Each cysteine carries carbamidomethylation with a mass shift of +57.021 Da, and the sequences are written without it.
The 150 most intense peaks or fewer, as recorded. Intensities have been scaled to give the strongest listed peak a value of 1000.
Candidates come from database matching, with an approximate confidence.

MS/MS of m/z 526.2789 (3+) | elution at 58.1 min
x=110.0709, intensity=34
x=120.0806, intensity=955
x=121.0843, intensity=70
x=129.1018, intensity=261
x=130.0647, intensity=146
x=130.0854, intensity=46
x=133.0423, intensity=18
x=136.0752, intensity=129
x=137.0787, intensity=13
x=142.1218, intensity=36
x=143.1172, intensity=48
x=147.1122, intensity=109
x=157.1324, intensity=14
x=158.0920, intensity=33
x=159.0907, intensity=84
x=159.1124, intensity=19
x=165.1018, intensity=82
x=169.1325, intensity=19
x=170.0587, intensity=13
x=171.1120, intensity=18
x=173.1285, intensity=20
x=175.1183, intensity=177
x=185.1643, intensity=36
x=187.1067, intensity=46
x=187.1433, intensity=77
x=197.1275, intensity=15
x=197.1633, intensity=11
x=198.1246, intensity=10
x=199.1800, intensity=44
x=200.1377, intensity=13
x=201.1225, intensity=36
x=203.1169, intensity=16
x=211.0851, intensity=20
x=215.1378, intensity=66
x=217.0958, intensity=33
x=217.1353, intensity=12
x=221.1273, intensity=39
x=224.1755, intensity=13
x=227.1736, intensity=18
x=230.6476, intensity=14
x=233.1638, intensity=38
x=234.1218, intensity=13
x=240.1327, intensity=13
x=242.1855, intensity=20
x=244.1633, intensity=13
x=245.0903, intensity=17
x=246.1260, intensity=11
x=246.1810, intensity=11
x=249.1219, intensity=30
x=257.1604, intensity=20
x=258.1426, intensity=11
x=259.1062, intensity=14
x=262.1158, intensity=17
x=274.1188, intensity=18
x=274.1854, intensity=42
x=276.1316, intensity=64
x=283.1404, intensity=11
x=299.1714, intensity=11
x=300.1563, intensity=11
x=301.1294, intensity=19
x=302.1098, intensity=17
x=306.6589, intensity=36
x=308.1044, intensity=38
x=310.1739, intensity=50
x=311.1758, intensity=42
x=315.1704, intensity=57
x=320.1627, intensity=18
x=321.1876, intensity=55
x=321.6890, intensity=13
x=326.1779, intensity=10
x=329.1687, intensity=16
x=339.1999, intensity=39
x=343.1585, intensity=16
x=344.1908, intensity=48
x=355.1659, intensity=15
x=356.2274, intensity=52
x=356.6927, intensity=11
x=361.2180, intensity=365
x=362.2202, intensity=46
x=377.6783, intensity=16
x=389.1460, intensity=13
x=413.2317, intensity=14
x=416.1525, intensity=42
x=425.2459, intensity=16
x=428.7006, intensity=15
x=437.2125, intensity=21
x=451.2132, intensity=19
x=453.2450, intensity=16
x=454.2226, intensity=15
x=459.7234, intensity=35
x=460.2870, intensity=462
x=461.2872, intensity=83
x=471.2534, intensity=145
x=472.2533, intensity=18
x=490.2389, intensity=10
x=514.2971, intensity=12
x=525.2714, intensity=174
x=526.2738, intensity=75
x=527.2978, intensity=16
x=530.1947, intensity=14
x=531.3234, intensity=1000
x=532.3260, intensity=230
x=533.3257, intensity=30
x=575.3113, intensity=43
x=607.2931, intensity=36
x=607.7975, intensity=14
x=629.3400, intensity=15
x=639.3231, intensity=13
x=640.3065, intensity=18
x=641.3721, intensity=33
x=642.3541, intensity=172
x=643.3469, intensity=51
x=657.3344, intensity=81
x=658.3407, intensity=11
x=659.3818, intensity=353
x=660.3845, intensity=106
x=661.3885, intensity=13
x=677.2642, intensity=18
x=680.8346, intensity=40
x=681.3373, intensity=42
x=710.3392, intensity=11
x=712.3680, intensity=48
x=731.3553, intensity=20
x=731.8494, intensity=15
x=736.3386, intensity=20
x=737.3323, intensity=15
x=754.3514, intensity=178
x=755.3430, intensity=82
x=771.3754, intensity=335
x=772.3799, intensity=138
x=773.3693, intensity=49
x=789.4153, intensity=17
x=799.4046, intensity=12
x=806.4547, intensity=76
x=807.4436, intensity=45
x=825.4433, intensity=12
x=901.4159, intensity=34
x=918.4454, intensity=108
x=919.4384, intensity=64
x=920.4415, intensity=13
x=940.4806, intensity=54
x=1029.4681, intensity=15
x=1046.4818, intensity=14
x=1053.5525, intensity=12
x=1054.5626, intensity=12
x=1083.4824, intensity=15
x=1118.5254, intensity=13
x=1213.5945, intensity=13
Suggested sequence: KLNDWNFQAVSVR
Chance of being right: 99%
Elemental formula: C71H109N21O20; Error: -0.6 ppm; Intensity explained: 69%; Precursor neutral mass: 1575.815 Da; Cleavage: one end was not made by the enzyme; Order taken from the database: K1-L2
Marked peaks: 120.0806 (Imm-F), 121.0843 (Imm-F M+1), 143.1172 (int. AV-CO), 158.0920 (y_1-NH3), 159.0907 (Imm-W), 159.1124 (int. VS-CO), 171.1120 (int. AV), 175.1183 (y_1), 187.1067 (int. VS), 224.1755 (b_2-H2O), 230.6476 (y_4++), 234.1218 (int. NF-CO), 240.1327 (int. AVS-H2O), 242.1855 (b_2), 257.1604 (y_2-NH3), 258.1426 (int. AVS), 262.1158 (int. NF), 274.1188 (int. DW-CO), 274.1854 (y_2), 276.1316 (int. FQ), 299.1714 (int. QAV), 301.1294 (int. WN), 302.1098 (int. DW), 320.1627 (b_5-H2O++), 321.1876 (y_6-H2O++), 321.6890 (y_6-H2O++ M+1), 329.1687 (b_5++), 339.1999 (b_3-NH3), 343.1585 (int. LND), 344.1908 (y_3-NH3), 356.2274 (b_3), 361.2180 (y_3), 362.2202 (y_3 M+1), 377.6783 (b_6-NH3++), 416.1525 (int. NDW), 451.2132 (b_7-NH3++), 453.2450 (b_4-H2O), 454.2226 (b_4-NH3), 459.7234 (b_7++), 460.2870 (y_4), 461.2872 (y_4 M+1), 471.2534 (b_4), 472.2533 (b_4 M+1), 514.2971 (y_5-NH3), 526.2738 (p+++), 530.1947 (int. NDWN), 531.3234 (y_5), 532.3260 (y_5 M+1), 533.3257 (y_5 M+2), 629.3400 (a_5), 639.3231 (b_5-H2O), 640.3065 (b_5-NH3), 641.3721 (y_6-H2O), 642.3541 (y_6-NH3), 657.3344 (b_5), 658.3407 (b_5 M+1), 659.3818 (y_6), 660.3845 (y_6 M+1), 661.3885 (y_6 M+2), 754.3514 (b_6-NH3), 771.3754 (b_6), 772.3799 (b_6 M+1), 789.4153 (y_7-NH3), 806.4547 (y_7), 901.4159 (b_7-NH3), 918.4454 (b_7), 1029.4681 (b_8-NH3)

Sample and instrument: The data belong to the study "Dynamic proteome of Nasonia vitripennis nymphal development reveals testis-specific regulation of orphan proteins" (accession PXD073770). Source species: Nasonia vitripennis. The peptides come from proteins digested with trypsin. The measurements were made on Q Exactive HF.